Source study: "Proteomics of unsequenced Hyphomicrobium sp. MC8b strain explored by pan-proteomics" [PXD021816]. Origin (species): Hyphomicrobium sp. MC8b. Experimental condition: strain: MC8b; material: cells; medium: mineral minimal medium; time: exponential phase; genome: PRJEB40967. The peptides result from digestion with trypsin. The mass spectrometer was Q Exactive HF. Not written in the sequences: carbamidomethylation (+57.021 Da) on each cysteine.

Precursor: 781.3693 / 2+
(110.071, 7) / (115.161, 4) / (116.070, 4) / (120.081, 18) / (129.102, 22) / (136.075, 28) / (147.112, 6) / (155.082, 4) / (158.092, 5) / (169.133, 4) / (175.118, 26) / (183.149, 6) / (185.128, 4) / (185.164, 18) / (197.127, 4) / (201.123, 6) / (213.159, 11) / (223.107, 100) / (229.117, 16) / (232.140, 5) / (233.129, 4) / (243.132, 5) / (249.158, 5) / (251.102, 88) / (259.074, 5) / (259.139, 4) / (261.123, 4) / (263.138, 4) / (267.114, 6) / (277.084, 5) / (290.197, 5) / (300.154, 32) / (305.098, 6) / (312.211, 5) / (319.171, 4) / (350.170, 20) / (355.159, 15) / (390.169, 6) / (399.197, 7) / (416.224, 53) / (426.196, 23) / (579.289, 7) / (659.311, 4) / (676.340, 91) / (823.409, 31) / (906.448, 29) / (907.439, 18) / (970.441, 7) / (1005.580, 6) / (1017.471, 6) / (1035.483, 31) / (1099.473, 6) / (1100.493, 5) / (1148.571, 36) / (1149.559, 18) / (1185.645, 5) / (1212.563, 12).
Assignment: SYVLEM[+15.9949]FPYPSGR
Conf.: very strong
Modified residues: oxidation on M6 | Theoretical neutral mass: 1560.7283 Da | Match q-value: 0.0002 | From protein: Leucine--tRNA ligase (leuS, A0A1I7NSD5) | Precursor neutral mass: 1560.724 Da | Order taken from the database: S1-Y2, L4-E5
Peaks accounted for: 120.081 (imm F), 136.075 (imm Y), 158.092 (y1-17), 175.118 (y1), 185.164 (internal-VL-28), 213.159 (internal-VL), 223.107 (a2), 232.140 (y2), 233.129 (internal-PY-28), 243.132 (internal-LE), 251.102 (b2), 259.074 (internal-EM[+15.9949]-18), 261.123 (internal-PY), 263.138 (internal-YV), 277.084 (internal-EM[+15.9949]), 319.171 (y3), 350.170 (b3), 390.169 (internal-LEM[+15.9949]), 399.197 (y4-17), 416.224 (y4), 579.289 (y5), 659.311 (y6-17), 676.340 (y6), 823.409 (y7), 906.448 (y8-64), 970.441 (y8), 1035.483 (y9-64), 1148.571 (y10-64), 1212.563 (y10)